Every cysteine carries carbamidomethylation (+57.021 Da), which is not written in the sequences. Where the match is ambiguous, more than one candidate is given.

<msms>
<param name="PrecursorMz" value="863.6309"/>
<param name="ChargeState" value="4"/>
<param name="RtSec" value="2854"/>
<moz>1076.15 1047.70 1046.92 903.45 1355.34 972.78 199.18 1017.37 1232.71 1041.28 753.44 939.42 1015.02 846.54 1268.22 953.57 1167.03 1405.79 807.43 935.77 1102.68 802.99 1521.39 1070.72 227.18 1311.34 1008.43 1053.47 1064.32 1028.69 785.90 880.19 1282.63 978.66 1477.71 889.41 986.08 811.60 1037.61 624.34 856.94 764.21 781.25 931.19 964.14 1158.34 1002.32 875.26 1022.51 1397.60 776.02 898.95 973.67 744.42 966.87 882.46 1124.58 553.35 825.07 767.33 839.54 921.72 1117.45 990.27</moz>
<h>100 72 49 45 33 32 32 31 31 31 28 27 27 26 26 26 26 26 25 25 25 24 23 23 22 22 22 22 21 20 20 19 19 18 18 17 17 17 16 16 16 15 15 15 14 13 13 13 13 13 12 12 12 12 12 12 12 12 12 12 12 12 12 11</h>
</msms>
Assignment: LISPSGSTSSAMEMQSVHSHDGTANGEEAAFCR
P(correct): 99%
Molecular formula: C139H219N43O54S3 | Share of listed intensity explained: 46% | Organism: Pogona vitticeps | Precursor neutral mass: 3450.494 Da | Stretches of unproven order: G6-T8, M14-Q15, S16-V17, S19-H20, G22-T23, A30-R33
Identified fragments: 1076.15 [y31^3] | 1046.92 [y30^3] | 1355.34 [y25^2] | 972.78 [y18^2] | 199.18 [a2] | 1232.71 [y22^2] | 753.44 [y6] | 939.42 [y8] | 1268.22 [y23^2] | 1167.03 [y21^2] | 1405.79 [y26^2 or b28-H2O^2] | 1102.68 [y20^2] | 1521.39 [y29^2] | 227.18 [b2] | 1053.47 [y9] | 880.19 [y16^2] | 1282.63 [y12] | 1477.71 [y28^2] | 811.60 [y15^2] | 624.34 [y5] | 964.14 [y18-H2O^2] | 1397.60 [y13] | 882.46 [y7] | 1124.58 [y10] | 553.35 [y4]

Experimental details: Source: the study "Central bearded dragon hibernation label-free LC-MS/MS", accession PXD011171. This sample is of Pogona vitticeps origin. For digestion, trypsin was used. Acquisition instrument: Orbitrap Fusion Lumos. Fragment tolerance: 0.5 m/z.